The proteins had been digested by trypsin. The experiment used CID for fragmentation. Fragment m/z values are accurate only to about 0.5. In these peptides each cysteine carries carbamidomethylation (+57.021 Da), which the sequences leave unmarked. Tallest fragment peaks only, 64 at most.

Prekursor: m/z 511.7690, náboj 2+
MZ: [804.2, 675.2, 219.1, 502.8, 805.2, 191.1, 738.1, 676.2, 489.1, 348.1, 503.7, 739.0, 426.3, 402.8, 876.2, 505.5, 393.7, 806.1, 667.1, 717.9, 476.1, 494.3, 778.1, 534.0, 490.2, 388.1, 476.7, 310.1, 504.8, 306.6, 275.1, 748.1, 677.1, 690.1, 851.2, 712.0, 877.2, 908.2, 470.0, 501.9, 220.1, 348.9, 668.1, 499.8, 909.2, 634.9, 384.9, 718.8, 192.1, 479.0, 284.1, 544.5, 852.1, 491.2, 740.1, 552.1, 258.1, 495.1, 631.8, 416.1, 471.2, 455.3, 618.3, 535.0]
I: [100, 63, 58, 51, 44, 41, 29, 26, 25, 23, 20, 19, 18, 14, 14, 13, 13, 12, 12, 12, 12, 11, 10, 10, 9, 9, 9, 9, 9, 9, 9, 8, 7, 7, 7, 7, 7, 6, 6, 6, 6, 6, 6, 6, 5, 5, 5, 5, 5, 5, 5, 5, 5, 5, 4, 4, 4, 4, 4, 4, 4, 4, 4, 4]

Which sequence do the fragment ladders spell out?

From precursor m/z 511.7690 and charge 2+, the neutral mass comes to 1021.523 Da.

Here is the y series, read from the C-terminus and starting from water plus a proton (19.018):
y2 275.1: +256.1 = maybe K/Q + K/Q
y3 388.1: +113.0 = L/I
y4 489.1: +101.0 = T
y5 675.2: +186.1 = W
y6 804.2: +129.0 = E
From the last y ion to the intact peptide (MH+): 218.3 = tentatively A + F, or A + M(+15.99), or M + S, order unknown

b fragments, read from the N-terminus, starting with one proton (1.007):
b2 219.1: +218.1 = tentatively A + F, or A + M(+15.99), or M + S, order unknown
b3 348.1: +129.0 = E
b4 534.0: +185.9 = W
b6 748.1: +214.1 = tentatively D + V, or L/I + T, order unknown
b7 876.2: +128.1 = K/Q
MH+ less water exceeds the last b ion by 128.3, corresponding to K/Q

These singly charged ions give only part of the sequence: [218.1 Da]EWTL(K/Q)(K/Q). Leu and Ile weigh the same, so both are written L.

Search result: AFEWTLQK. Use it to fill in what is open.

218.1 Da is AF, whose residues add up to 218.106.
Whole peptide: calculated 1021.523 Da, measured 1021.523.

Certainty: 99%
Matched peaks:
y2: 275.1
y3: 388.1
y4: 489.1
y5: 675.2
y6: 804.2
y6++: 402.8
y7++: 476.1
b2: 219.1
b3: 348.1
b4: 534.0
b6: 748.1
b7: 876.2
a2: 191.1
prec-H2O++: 502.8
y4 isotope: 490.2
b4 isotope: 535.0
y5 isotope: 676.2
y6 isotope: 805.2
b7 isotope: 877.2